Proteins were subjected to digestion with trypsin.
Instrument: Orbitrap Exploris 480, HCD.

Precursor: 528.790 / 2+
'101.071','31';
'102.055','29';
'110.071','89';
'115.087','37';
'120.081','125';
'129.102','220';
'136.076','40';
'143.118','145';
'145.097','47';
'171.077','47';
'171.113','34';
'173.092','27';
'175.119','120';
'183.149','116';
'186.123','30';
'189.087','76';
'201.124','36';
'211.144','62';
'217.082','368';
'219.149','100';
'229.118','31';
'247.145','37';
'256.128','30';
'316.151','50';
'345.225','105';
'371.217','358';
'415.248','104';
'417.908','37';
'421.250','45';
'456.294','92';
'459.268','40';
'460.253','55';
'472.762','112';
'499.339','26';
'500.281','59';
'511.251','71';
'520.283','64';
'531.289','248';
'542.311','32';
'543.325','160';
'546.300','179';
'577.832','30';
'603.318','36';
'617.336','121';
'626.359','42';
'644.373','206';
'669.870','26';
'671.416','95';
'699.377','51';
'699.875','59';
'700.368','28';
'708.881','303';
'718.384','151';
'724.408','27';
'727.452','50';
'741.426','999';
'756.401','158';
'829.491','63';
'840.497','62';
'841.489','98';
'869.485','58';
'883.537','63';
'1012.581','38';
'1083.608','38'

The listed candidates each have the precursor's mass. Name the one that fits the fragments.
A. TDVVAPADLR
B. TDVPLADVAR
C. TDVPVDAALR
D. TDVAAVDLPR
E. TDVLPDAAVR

B fits best. Match counts for b and y ions: 6 for A, 10 for B, 7 for C, 7 for D and 8 for E.

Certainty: confident
Labelled peaks: 175.119 [y1], 345.225 [y3], 460.253 [y4], 531.289 [y5], 644.373 [y6], 741.426 [y7], 371.217 [y7^2], 840.497 [y8], 217.082 [b2], 316.151 [b3], 626.359 [y6-18], 189.087 [a2], 183.149 [internal PL-28], 211.144 [internal PL]
Likely interfering peptide: GLGSRVEGITASNLGR/3 at m/z 529.63, with 171.113 [b2], 459.268 [y4], 546.300 [y5], 617.336 [y6], 699.377 [b7], 718.384 [y7], 756.401 [b8], 869.485 [b9]